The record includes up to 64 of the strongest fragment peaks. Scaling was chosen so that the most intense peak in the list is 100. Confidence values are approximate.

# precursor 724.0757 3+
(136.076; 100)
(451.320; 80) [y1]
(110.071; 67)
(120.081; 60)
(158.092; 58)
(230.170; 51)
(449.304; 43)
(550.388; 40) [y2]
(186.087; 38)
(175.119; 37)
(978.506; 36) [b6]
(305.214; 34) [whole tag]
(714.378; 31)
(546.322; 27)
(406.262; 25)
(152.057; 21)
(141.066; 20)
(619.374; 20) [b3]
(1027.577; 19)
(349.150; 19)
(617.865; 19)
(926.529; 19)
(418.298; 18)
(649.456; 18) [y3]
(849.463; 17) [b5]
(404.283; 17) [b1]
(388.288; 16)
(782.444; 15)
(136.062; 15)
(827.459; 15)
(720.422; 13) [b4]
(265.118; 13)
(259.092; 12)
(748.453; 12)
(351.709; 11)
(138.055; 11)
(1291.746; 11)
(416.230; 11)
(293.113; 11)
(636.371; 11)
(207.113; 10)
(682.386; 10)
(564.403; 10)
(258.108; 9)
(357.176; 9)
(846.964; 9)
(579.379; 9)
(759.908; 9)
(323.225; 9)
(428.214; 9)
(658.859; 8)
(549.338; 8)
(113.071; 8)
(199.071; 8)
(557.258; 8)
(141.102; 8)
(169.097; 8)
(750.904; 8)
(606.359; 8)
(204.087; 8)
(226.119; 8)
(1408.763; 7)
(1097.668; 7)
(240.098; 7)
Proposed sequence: (+304.21)-VSQTEEIDTDVVVK(+304.21)
Confidence: firm
Mods: a TMTpro tag on the N-terminus and a TMTpro tag on K14
Protein match: Vacuolar protein sorting-associated protein 54 (VPS54, Q9P1Q0)
Observed mass: 2169.205 Da

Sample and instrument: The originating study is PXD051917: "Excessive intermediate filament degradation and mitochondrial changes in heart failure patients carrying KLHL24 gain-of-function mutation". organism=Homo sapiens. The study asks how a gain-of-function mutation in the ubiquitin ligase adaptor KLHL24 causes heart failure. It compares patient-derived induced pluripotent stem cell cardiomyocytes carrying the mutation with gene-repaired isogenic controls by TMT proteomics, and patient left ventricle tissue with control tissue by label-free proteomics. Protease: trypsin. Instrument: Orbitrap Exploris 480; fragmentation: HCD.